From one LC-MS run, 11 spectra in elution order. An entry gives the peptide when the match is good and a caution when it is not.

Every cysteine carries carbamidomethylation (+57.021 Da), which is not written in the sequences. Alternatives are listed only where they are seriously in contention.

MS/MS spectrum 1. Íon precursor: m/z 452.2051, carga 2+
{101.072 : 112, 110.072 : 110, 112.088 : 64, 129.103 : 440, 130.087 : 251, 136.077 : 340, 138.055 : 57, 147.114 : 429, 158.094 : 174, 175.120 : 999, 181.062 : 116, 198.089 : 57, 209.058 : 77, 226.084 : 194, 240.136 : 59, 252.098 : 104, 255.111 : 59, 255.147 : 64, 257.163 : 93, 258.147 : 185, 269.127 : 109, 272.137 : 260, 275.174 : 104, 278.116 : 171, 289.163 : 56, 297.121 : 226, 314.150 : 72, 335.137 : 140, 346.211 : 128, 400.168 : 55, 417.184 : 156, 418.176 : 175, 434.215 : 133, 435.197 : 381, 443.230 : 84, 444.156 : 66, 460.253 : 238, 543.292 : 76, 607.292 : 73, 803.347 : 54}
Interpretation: [-17.0265]-QNAM[+15.9949]NAQK, very high, 99%
Modifications: cyclisation to pyroglutamate on the N-terminus and oxidation on M4 | Molecular formula: C35H58N12O14S | Precursor neutral mass: 902.396 Da
Matched peaks: 147.114: y1, 275.174: y2, 346.211: y3, 460.253: y4, 607.292: y5, 226.084: b2, 297.121: b3, 444.156: b4, 129.103: y1-H2O, 130.087: y1-NH3, 257.163: y2-H2O, 258.147: y2-NH3, 443.230: y4-NH3, 543.292: y5-CH4SO, 209.058: b2-NH3, 198.089: a2, 269.127: a3, 314.150: int(NAQ), 101.072: Q immonium

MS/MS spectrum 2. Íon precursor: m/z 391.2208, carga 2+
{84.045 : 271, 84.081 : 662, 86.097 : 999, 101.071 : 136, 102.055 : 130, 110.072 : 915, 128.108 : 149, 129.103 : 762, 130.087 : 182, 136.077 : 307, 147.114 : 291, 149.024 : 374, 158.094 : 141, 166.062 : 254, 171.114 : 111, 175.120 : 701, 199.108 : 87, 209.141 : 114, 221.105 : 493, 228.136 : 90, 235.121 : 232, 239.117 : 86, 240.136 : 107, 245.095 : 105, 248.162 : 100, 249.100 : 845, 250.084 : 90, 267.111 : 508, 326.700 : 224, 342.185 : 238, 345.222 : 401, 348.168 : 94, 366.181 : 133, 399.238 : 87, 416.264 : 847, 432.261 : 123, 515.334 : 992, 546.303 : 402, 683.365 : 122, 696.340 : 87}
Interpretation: EHVAGLR, high, 90%
Modifications: none | Molecular formula: C33H56N12O10 | Precursor neutral mass: 780.427 Da
Matched peaks: 175.120: y1, 416.264: y4, 515.334: y5, 326.700: y6^2, 267.111: b2, 366.181: b3, 158.094: y1-NH3, 399.238: y4-NH3, 249.100: b2-H2O, 348.168: b3-H2O, 102.055: a1, 239.117: a2, 171.114: int(VA), 228.136: int(VAG), 84.045: E-H2O immonium, 86.097: L/I immonium, 110.072: H immonium

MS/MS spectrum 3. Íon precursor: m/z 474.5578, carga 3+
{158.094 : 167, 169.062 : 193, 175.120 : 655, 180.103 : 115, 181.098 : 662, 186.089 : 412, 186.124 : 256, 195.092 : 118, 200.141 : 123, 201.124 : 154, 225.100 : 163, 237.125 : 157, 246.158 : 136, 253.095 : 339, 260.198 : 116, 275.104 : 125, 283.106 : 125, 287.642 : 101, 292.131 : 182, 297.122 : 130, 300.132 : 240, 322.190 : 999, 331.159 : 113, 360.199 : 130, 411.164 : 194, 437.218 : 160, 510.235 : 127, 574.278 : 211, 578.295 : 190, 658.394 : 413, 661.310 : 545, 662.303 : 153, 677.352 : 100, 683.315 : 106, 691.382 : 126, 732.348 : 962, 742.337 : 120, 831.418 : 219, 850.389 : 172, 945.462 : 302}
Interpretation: QYGQNVASHDFR, very high, 99%
Modifications: none | Molecular formula: C61H88N20O20 | Precursor neutral mass: 1420.652 Da
Matched peaks: 175.120: y1, 322.190: y2, 437.218: y3, 574.278: y4, 287.642: y4^2, 661.310: y5, 331.159: y5^2, 732.348: y6, 831.418: y7, 945.462: y8, 292.131: b2, 158.094: y1-NH3, 275.104: b2-NH3, 186.089: int(GQ), 225.100: int(SH), 253.095: int(HD), 300.132: int(GQN), 411.164: int(ASHD)

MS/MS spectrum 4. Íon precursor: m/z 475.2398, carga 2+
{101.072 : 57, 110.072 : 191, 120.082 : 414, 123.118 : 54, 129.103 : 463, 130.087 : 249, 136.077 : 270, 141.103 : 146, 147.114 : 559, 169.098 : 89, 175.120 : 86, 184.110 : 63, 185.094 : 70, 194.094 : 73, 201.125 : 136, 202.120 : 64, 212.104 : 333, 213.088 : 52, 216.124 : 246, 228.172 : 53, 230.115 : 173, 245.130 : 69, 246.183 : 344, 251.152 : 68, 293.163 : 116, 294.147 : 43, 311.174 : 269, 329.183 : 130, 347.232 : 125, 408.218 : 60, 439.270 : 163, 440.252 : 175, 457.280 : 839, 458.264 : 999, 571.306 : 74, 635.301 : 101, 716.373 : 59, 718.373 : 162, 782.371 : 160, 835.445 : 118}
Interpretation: DIQLMDSK, very low, 30%
Precursor neutral mass: 948.465 Da
Matched peaks: 147.114: y1, 129.103: y1-H2O, 130.087: y1-NH3, 201.125: a2, 329.183: a3, 101.072: Q immonium

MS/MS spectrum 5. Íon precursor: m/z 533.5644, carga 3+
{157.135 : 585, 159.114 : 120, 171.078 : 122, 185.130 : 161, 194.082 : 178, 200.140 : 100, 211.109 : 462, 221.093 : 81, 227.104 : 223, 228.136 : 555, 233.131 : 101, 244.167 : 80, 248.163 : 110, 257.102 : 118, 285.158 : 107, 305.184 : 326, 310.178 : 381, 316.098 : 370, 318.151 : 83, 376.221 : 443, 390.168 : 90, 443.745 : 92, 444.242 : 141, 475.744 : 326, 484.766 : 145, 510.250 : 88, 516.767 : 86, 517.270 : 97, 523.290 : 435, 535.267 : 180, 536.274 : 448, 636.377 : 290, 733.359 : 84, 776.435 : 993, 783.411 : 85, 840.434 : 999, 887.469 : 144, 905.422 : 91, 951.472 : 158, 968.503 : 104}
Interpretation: no peptide assigned
Precursor neutral mass: 1597.671 Da
Several fragments fit a peptide of similar m/z: VQGM[+15.9949]LFAGTK (2+), giving 228.136: b2, 248.163: y2, 305.184: y3, 376.221: y4, 523.290: y5, 783.411: y7, 840.434: y8

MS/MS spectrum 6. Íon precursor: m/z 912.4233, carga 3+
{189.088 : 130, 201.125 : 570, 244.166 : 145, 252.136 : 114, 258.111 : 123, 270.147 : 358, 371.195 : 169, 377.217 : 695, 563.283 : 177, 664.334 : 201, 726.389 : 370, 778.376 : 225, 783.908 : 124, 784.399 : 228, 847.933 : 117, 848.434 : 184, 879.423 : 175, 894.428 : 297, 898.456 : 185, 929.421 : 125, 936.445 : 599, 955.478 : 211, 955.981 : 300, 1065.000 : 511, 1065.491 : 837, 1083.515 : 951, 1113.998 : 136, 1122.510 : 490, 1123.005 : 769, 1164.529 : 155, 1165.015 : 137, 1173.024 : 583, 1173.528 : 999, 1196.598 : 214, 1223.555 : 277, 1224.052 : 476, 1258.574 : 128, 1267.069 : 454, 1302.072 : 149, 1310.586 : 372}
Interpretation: unidentified
Precursor neutral mass: 2734.248 Da

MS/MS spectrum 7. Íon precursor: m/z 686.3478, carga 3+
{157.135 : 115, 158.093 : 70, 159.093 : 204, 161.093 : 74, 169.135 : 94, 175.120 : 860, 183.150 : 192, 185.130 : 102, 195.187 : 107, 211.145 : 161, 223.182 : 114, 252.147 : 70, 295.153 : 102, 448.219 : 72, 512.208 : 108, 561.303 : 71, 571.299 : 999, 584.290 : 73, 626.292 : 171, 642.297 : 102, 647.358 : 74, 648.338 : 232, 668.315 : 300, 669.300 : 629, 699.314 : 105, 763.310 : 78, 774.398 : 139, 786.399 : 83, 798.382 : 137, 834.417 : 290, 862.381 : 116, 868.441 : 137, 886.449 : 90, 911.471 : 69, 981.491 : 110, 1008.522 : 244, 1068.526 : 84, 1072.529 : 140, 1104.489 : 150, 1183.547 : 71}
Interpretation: LATYHAQTVPLVDYYM[+15.9949]R, high, 90%
Modifications: oxidation on M16 | Molecular formula: C94H141N23O27S | Precursor neutral mass: 2056.022 Da
Matched peaks: 175.120: y1, 763.310: y5, 862.381: y6, 1072.529: y8, 185.130: b2, 886.449: b8, 868.441: b15^2, 158.093: y1-NH3, 584.290: y4-CH4SO, 699.314: y5-CH4SO, 798.382: y6-CH4SO, 911.471: y7-CH4SO, 1008.522: y8-CH4SO, 157.135: a2
Likely interfering peptide: TSDSFWSLSEGR (2+), giving 448.219: y4, 561.303: y5, 648.338: y6, 834.417: y7, 981.491: y8, 1183.547: y10

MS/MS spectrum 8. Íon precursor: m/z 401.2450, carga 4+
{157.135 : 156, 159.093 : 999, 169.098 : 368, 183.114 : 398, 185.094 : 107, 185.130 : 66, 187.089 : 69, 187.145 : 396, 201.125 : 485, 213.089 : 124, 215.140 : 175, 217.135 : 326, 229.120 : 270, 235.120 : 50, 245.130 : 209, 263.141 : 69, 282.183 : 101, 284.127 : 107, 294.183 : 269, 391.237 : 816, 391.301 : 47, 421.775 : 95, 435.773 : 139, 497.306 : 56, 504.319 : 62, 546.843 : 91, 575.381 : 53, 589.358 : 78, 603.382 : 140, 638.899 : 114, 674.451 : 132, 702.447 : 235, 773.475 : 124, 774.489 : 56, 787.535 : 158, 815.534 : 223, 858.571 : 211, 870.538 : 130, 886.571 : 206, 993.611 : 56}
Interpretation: LDPALVVRPHIPFK, very high, 99%
Modifications: none | Molecular formula: C77H124N20O17 | Precursor neutral mass: 1600.951 Da
Matched peaks: 294.183: y2, 391.237: y3, 504.319: y4, 993.611: y8, 497.306: y8^2, 546.843: y9^2, 603.382: y10^2, 638.899: y11^2, 229.120: b2, 201.125: a2, 282.183: int(PAL), 284.127: int(DPA)

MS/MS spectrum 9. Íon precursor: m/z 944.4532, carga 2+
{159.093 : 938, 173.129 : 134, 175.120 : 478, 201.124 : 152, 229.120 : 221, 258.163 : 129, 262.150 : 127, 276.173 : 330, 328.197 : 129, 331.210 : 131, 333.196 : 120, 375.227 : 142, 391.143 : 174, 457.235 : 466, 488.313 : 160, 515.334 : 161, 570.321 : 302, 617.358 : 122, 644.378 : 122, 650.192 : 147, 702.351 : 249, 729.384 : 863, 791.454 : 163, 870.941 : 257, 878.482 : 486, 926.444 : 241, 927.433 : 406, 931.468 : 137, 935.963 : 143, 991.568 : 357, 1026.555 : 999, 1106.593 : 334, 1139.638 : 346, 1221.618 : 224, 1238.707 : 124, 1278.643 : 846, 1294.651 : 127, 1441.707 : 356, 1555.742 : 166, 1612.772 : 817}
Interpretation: AGDDCMVLPTVPEDQIK, high, 85%
Modifications: only the fixed ones | Molecular formula: C79H130N20O29S2 | Precursor neutral mass: 1886.892 Da
Matched peaks: 729.384: y6, 1026.555: y9, 1139.638: y10, 570.321: y10^2, 1238.707: y11, 650.192: b6
Likely interfering peptide: FKGNYGDDISFELAGVR (2+), giving 175.120: y1, 276.173: b2, 331.210: y3, 333.196: b3, 515.334: y5, 644.378: y6, 878.482: y8, 991.568: y9, 1106.593: y10, 1221.618: y11, 1278.643: y12, 1441.707: y13, 1555.742: y14, 1612.772: y15

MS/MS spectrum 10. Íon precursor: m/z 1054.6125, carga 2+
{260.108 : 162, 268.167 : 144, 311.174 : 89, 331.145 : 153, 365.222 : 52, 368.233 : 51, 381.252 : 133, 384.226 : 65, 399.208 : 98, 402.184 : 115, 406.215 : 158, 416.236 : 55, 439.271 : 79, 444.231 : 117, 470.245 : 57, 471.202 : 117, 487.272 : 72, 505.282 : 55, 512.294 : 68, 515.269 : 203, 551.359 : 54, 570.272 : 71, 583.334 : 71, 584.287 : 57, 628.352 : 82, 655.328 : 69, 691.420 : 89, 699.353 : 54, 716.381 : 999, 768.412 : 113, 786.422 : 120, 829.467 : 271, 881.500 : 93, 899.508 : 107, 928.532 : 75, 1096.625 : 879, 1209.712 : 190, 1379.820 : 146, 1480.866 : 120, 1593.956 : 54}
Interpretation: GMAALALTGLLPAVLPNVCVK, very high, 99%
Modifications: only the fixed ones | Molecular formula: C95H166N24O25S2 | Precursor neutral mass: 2107.210 Da
Matched peaks: 406.215: y3, 505.282: y4, 716.381: y6, 829.467: y7, 928.532: y8, 1096.625: y10, 1209.712: y11, 1379.820: y13, 1480.866: y14, 1593.956: y15, 260.108: b3, 331.145: b4, 444.231: b5, 515.269: b6, 628.352: b7, 786.422: b9, 899.508: b10, 487.272: y4-H2O, 699.353: y6-NH3, 768.412: b9-H2O, 881.500: b10-H2O, 416.236: a5, 268.167: int(PAV), 311.174: int(PNV), 381.252: int(GLLP), 471.202: int(PNVC), 570.272: int(PNVCV)

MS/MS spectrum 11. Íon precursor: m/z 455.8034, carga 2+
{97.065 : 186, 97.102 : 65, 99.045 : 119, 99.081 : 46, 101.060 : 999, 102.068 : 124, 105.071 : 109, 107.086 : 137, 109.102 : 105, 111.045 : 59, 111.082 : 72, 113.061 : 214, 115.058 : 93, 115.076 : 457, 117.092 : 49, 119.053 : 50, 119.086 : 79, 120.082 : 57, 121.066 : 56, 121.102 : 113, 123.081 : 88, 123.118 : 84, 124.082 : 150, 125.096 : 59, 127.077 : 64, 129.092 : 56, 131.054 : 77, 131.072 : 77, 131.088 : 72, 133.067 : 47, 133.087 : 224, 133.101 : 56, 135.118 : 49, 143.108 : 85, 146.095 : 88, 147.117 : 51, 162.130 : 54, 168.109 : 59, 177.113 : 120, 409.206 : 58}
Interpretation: unassigned
Precursor neutral mass: 909.592 Da

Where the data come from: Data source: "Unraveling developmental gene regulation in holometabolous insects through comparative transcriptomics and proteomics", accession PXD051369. The biological material was derived from Bombyx mori. Sample conditions: material: whole animal; time: egg, freshly laid (white); stage: egg. Peptides were generated by digestion with trypsin. For these measurements the instrument was Orbitrap Exploris 480 and fragmentation was done by HCD.